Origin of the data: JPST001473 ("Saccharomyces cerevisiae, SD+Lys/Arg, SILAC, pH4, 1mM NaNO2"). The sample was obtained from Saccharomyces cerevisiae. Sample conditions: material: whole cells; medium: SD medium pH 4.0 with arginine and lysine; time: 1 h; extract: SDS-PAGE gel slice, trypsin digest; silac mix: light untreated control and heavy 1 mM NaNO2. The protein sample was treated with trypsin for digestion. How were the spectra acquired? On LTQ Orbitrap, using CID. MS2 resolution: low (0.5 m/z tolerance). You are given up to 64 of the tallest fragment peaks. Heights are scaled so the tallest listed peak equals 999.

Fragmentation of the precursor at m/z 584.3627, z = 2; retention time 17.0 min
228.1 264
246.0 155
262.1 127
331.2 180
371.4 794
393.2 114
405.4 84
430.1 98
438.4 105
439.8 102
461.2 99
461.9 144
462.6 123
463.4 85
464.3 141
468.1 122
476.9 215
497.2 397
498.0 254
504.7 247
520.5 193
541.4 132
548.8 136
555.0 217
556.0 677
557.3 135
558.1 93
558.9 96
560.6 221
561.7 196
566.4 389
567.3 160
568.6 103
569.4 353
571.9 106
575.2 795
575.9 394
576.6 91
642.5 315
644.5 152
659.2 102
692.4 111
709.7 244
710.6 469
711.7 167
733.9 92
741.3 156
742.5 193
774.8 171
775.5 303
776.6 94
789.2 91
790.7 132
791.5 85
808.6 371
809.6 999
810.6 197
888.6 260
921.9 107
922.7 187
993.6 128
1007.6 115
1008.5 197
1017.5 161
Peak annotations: 393.2 y3; 464.3 y4; 710.6 y6; 809.6 y7; 405.4 y7^2; 922.7 y8; 461.9 y8^2; 993.6 y9; 497.2 y9^2; 246.0 b3; 775.5 b8; 888.6 b9; 1017.5 b10; 228.1 b3-H2O; 331.2 a4; 575.2 p-H2O^2; 711.7 y6 13C; 776.6 b8 13C; 810.6 y7 13C
Suggested sequence: SSAIVNK[+4.0251]AIEK[+4.0251] (secure)
Modified residues: a SILAC label on K7 and a SILAC label on K11 | Calculated monoisotopic mass: 1166.7111 Da | Precursor mass error: -0.2 ppm | Share of listed intensity explained: 38% | Protein: 5-methyltetrahydropteroyltriglutamate--homocysteine methyltransferase (MET6, P05694) | Protein's organism: Saccharomyces cerevisiae | Observed mass: 1166.711 Da | Residues the ladder does not order: N6-K7